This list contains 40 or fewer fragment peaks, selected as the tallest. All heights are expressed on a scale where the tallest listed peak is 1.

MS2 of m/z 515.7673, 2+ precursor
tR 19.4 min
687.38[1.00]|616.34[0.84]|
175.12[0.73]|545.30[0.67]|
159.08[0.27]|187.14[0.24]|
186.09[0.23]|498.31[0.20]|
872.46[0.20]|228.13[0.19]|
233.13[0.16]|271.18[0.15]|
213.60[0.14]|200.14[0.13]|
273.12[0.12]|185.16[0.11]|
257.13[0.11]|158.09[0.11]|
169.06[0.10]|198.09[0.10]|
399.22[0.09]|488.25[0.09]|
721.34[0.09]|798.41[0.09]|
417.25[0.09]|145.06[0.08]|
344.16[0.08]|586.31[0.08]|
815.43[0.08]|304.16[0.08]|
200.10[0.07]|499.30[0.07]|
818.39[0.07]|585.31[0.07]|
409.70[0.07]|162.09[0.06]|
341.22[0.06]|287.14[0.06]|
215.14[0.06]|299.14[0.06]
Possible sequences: {"ASGQAAGALER": "confident"}
Modified residues: none
Calculated monoisotopic mass: 1029.5203 Da
Precursor error: -0.3 ppm
Bonds covered: 8 of 10
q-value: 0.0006
Taxon: Homo sapiens
Neutral mass: 1029.520 Da
Order taken from the database: A1-S2, G7-A8
Matched peaks: 145.06: int(SG); 158.09: y1-NH3; 159.08: b2; 175.12: y1; 186.09: int(GQ); 198.09: b3-H2O; 200.10: int(QA); 257.13: int(GQA); 273.12: int(SGQ); 287.14: y2-NH3; 304.16: y2; 344.16: b4; 399.22: y8-H2O 2+; 417.25: y3; 545.30: y5; 616.34: y6; 687.38: y7; 798.41: y8-NH3; 815.43: y8; 872.46: y9

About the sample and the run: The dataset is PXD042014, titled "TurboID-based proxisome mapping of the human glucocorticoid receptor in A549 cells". Species of origin: Homo sapiens. Sample conditions: strain: A549; material: cells; extract: streptavidin pull-down of biotinylated proteins. Digestion of the proteins employed trypsin. Fragmentation by HCD; spectra measured on Q Exactive HF.